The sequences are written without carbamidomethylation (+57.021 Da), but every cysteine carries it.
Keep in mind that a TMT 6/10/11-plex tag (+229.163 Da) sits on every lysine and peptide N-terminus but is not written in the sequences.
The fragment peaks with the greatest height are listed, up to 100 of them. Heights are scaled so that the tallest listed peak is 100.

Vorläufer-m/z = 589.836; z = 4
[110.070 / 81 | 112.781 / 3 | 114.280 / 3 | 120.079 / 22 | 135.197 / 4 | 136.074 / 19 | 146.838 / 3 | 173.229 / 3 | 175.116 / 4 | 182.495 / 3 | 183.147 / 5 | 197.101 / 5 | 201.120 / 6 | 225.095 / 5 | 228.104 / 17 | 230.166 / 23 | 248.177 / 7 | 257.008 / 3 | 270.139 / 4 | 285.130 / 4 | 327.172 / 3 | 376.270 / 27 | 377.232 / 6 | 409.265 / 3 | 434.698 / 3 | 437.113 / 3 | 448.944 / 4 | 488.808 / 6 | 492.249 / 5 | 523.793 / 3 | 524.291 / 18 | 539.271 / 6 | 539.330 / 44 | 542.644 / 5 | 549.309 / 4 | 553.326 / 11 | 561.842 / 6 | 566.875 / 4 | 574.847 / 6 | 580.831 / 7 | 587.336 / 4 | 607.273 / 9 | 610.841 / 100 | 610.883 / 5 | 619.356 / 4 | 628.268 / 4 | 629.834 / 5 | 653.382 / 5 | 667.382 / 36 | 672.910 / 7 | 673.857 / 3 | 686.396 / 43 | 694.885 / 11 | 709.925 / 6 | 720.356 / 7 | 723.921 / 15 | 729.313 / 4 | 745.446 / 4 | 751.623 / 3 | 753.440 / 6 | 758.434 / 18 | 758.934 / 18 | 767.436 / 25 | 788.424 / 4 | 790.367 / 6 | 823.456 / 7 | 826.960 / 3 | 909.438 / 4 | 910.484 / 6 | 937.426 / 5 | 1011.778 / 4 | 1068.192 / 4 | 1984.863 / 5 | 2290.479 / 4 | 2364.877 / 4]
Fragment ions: 610.841 = b6++, 110.070 = Imm-H, 539.330 = y2, 686.396 = y3, 667.382 = b7++, 376.270 = y1, 767.436 = b9++, 230.166 = cleaved tag, 120.079 = Imm-F, 136.074 = Imm-Y, 758.934 = b9-H2O++ 13C, 758.434 = b9-H2O++, 723.921 = b8++, 553.326 = b5++, 823.456 = y4, 488.808 = b4++, 910.484 = y5, 201.120 = internal LS, 377.232 = b1, 225.095 = internal SH, 197.101 = internal SH-CO, 619.356 = b3, 285.130 = internal HF, 826.960 = b10-H2O++
ID: FIEKEDLLSHFYK
Conf.: 99%
Modifications: only the fixed ones
Elemental formula: C104[13C]12H177N20[15N]3O28
Theoretical neutral mass: 2355.3447 Da
Bonds covered: 11 of 12
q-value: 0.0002
Neutral mass: 2355.315 Da

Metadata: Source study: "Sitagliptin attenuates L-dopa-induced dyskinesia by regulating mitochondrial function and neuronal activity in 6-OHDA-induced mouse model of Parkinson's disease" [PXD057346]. The sample material stems from Mus musculus. Conditions of this sample: run type: fraction series; material: striatum; mixed conditions: vehicle + L-dopa and sitagliptin + L-dopa; fraction: fraction 11. Digestion: trypsin. Fragmentation by HCD; spectra measured on Orbitrap Exploris 240.